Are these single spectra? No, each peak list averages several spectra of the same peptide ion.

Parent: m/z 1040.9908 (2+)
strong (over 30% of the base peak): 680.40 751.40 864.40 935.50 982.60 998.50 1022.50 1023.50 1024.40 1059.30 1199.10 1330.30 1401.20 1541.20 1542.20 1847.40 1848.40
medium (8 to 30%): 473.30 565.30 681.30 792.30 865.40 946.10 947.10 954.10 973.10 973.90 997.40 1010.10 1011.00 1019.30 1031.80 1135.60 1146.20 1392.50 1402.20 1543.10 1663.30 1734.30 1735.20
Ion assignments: 565.30: y5, 680.40: y6 +D, 751.40: y7 +A, 864.40: y8 +L, 935.50: y9 +A, 1022.50: y10 +S, 1135.60: y11 +L, 1392.50: y13 +QE, 946.10: b8, 1059.30: b9 +L, 1146.20: b10 +S, 1330.30: b12 +AL, 1401.20: b13 +A, 1663.30: b15 +DF, 1734.30: b16 +A, 1847.40: b17 +I, 1031.80: precursor-H2O++, 681.30: y6 isotope, 865.40: y8 isotope, 947.10: b8 isotope, 1402.20: b13 isotope, 1735.20: b16 isotope, 1848.40: b17 isotope
Top hit: C[Pyro-carbamidomethyl]DITSEQELSALADFAISK
Posterior probability: 99%
Bonds covered: 11 of 18; From protein: 7alpha-hydroxysteroid dehydrogenase (hdhA, P0AET8); Taxon: Escherichia coli; Order not fixed by the main ion series: C1-E6, Q7-E8, S18-K19

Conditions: The sample analysed here came from Escherichia coli. Fragmentation by CID. Fragment tolerance: 0.5 m/z.